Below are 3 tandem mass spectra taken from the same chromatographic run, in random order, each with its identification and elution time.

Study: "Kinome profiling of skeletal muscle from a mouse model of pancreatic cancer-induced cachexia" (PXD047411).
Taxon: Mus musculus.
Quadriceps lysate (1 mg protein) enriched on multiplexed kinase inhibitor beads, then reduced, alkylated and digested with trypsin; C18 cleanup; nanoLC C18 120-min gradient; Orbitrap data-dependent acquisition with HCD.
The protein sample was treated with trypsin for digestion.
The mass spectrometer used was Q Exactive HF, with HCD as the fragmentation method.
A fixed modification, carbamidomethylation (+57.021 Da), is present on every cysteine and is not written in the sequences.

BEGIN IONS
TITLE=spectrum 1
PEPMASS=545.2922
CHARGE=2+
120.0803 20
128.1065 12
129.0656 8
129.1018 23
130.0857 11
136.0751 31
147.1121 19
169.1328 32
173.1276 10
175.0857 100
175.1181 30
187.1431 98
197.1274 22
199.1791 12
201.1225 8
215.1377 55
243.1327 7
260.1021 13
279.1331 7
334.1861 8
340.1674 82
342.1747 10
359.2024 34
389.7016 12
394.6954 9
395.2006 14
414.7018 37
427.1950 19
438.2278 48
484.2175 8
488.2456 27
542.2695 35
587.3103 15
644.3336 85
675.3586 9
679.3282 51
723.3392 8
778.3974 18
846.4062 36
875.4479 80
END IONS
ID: TLPVHFYGR
Reliability: 99%
Lower-ranked matches: none found
Matched peaks: 120.08 = immonium F | 136.08 = immonium Y | 175.12 = y1 | 187.14 = a2 | 197.13 = b2-H2O | 215.14 = b2 | 334.19 = PVH internal | 340.17 = y5 2+ | 389.70 = y6 2+ | 395.20 = y3 | 438.23 = y7 2+ | 542.27 = y4 | 679.33 = y5 | 778.40 = y6 | 875.45 = y7
RT (min): 48.0

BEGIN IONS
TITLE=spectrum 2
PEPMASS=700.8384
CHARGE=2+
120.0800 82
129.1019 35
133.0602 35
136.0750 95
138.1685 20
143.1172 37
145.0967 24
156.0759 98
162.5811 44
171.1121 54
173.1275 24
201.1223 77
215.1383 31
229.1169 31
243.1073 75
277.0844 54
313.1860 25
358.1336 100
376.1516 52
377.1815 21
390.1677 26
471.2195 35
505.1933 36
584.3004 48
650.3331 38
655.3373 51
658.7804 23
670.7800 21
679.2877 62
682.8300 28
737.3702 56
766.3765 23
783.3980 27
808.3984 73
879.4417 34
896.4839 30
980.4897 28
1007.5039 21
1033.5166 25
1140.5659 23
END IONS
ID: DLM[Oxidation]ELQALIDSH
Reliability: 99%
Lower-ranked matches: none found
Matched peaks: 156.08 = y1 | 201.12 = a2 | 229.12 = b2 | 243.11 = y2 | 277.08 = M[Oxidation]E internal | 313.19 = LQA internal | 358.13 = y3 | 376.15 = b3 | 390.17 = LM[Oxidation]E internal | 471.22 = y4 | 505.19 = b4 | 584.30 = y5 | 655.34 = y6 | 783.40 = y7 | 896.48 = y8 | 1007.50 = y9-H2O
RT (min): 110.9

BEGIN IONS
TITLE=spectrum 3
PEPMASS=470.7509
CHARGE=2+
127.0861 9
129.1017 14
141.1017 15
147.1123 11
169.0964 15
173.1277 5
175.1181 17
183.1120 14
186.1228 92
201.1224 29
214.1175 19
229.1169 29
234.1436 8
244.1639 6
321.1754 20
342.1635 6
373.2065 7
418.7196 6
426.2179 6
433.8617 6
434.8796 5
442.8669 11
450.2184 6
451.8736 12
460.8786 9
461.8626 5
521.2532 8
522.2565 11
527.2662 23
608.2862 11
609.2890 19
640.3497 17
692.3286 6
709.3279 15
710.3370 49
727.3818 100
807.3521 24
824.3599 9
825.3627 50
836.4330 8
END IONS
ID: NVSLTNHR
Reliability: 99%
Lower-ranked matches: none found
Matched peaks: 175.12 = y1 | 186.12 = a2 | 214.12 = b2 | 426.22 = y3 | 527.27 = y4 | 640.35 = y5 | 727.38 = y6
RT (min): 8.8